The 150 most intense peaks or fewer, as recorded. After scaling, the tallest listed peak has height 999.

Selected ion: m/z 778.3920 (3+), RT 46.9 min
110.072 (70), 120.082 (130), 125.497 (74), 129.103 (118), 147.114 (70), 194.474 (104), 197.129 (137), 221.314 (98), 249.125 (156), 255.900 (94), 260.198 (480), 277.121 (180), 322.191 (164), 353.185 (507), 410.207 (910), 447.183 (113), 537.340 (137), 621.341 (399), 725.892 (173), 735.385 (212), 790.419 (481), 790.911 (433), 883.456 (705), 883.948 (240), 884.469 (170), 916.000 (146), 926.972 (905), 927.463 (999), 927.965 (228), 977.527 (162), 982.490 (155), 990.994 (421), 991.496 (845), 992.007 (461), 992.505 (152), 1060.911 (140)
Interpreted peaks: 147.114 = y1 +K; 260.198 = y2 +I; 725.892 = y12(2+); 790.419 = y13(2+) +E; 883.456 = y14(2+) +W; 926.972 = y15(2+) +S; 990.994 = y17(2+) +GA; 353.185 = b3 +(pyro)-QLQ; 410.207 = b4 +G; 129.103 = y1-H2O; 991.496 = y8-H2O; 982.490 = y17-NH3(2+); 197.129 = a2; 110.072 = Imm-H; 992.505 = y8-H2O+i
Match: (pyro)-QLQGASWELQSLRPHDEDIK
Assignment confidence: 90%
Modifications: cyclisation to pyroglutamate on the N-terminus; Elemental formula: C102H157N29O34; Theoretical neutral mass: 2332.1448 Da; Mass error: +4.0 ppm; Bond coverage: 8 of 19; Precursor neutral mass: 2332.154 Da; Residues the ladder does not order: Q1-Q3, L9-D18

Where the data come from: Derived from Homo sapiens. Proteins were proteolysed with trypsin. Fragment ions were generated by HCD.